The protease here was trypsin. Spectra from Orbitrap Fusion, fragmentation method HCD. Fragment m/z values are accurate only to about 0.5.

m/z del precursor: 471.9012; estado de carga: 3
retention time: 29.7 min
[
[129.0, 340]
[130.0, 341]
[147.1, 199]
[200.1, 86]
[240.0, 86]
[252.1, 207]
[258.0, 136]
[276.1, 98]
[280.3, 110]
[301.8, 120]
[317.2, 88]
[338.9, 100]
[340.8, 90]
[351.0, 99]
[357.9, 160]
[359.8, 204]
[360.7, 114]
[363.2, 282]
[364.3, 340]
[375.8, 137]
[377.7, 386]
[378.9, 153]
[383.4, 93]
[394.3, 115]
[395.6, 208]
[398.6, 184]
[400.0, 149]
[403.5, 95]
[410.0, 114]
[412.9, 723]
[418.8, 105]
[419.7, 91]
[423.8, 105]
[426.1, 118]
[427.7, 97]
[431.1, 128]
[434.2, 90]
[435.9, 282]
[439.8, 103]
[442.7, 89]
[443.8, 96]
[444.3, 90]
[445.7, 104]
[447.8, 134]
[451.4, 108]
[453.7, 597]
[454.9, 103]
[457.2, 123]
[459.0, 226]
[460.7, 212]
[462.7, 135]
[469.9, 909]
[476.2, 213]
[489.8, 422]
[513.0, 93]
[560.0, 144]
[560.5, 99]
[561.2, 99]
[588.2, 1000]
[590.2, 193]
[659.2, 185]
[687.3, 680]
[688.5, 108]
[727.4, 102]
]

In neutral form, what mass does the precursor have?
The value is 1412.682 Da, the product of (m/z − 1.00728) and 3.

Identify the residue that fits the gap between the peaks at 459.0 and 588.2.
The residue mass of glutamate (E) is 129.0, which matches the gap of 129.2.

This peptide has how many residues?
12 residues in total.

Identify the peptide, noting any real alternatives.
{"C(+57.02)RAAEVHNLSEK": "99%"}

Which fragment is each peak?
588.2: b5, 469.9: b8(2+), 412.9: b7(2+), 687.3: b6, 364.3: y6(2+), 129.0: y1-H2O, 363.2: y3, 459.0: b4, 476.2: y4, 147.1: y1, 590.2: y5, 727.4: y6, 276.1: y2, 317.2: b2

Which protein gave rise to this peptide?
Transcription factor SPATULA (SPT, Q9FUA4), residues 196 to 207; the same sequence is also encoded elsewhere (other genes: 3).

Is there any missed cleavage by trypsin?
Count: 1. Location: after R2.

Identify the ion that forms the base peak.
m/z 588.2: b5, the first 5 residues (CRAAE), charge 1+.

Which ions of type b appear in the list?
b2, b4, b5, b6, b7 and b8.